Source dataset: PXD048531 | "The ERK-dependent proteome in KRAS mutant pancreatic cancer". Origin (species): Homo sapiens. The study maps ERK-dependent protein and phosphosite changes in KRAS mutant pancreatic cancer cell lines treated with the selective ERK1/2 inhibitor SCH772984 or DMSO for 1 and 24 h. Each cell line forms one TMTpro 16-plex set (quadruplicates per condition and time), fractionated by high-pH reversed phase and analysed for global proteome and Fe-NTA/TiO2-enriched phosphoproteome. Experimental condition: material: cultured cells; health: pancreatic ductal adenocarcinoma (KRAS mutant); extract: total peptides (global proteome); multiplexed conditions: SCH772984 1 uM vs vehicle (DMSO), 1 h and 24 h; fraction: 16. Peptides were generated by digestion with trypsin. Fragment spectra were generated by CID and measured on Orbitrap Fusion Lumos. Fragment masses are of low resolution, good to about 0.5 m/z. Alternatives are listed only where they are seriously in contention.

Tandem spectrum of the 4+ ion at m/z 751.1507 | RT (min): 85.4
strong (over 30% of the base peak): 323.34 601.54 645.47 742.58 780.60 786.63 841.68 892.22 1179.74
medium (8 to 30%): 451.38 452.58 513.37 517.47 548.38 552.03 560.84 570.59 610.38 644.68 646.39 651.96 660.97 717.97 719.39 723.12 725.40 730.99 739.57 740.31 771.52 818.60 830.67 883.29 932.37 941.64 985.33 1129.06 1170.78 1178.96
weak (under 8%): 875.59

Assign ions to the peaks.
323.34 is y3++; 451.38 is y1+; 513.37 is b2+; 517.47 is b6++; 548.38 is y2+; 560.84 is b7++; 570.59 is y7++; 610.38 is b3+; 645.47 is y3+; 646.39 is y3+ isotope; 660.97 is b9++; 739.57 is y10-H2O++ or b4-H2O+; 786.63 is b17+++; 818.60 is b11++; 830.67 is y18+++; 841.68 is y11++; 875.59 is b12++; 892.22 is y12++; 941.64 is y13++; 985.33 is y14++; 1129.06 is b16++; 1178.96 is b17++

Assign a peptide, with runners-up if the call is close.
(+304.21)-AHPFFESVTWENLHQQTPPK(+304.21), 99%

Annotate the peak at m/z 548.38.
m/z 548.38 is due to y2+, that is, the last 2 residues (PK), charge 1+.

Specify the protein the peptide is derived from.
3-phosphoinositide-dependent protein kinase 1 (PDPK1, O15530), residues 338 to 357 (not unique: other genes encoding it, 1).

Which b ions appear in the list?
b2, b3, b6, b7, b9, b11, b12, b16 and b17.

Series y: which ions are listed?
y1, y2, y3, y7, y11, y12, y13, y14 and y18.